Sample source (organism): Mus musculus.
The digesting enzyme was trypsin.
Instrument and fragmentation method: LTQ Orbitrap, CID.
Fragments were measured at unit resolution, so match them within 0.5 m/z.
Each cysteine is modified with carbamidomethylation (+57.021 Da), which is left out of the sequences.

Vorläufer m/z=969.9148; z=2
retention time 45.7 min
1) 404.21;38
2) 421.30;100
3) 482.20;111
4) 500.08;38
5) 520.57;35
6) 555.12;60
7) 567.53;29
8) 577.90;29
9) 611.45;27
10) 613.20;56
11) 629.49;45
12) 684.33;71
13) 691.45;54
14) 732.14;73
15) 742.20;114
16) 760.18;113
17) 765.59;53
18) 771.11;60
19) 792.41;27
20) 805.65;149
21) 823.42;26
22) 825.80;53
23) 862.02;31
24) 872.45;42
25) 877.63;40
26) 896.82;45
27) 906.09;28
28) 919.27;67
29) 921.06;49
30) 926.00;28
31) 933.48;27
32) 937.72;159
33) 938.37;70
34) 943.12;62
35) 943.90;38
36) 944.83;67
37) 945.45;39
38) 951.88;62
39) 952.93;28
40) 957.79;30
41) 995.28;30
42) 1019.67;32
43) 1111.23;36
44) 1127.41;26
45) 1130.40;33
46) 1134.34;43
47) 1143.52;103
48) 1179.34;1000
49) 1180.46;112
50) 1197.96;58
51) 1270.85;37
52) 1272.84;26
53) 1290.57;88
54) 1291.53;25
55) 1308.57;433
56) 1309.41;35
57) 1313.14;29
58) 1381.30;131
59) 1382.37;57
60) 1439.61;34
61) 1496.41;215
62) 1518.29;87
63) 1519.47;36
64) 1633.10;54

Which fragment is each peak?
421.30 y3 +DMR, 938.37 y7, 995.28 y8 +G, 1179.34 y10 +PS, 1308.57 y11 +E, 1439.61 y12 +M, 1496.41 y13 +G, 805.65 y14^2 +L, 862.02 y15^2 +L, 500.08 b5, 760.18 b7 +ME, 1130.40 b11, 1290.57 b12 +C, 404.21 y3-NH3, 792.41 y6-NH3, 482.20 b5-H2O, 613.20 b6-H2O, 742.20 b7-H2O, 1180.46 y10+i, 1309.41 y11+i

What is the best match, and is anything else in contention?
SELLGMEPSGECEVDMR
Posterior probability: 0.99

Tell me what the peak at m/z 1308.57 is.
m/z 1308.57 corresponds to y11, i.e. the last 11 residues (EPSGECEVDMR), charge 1+.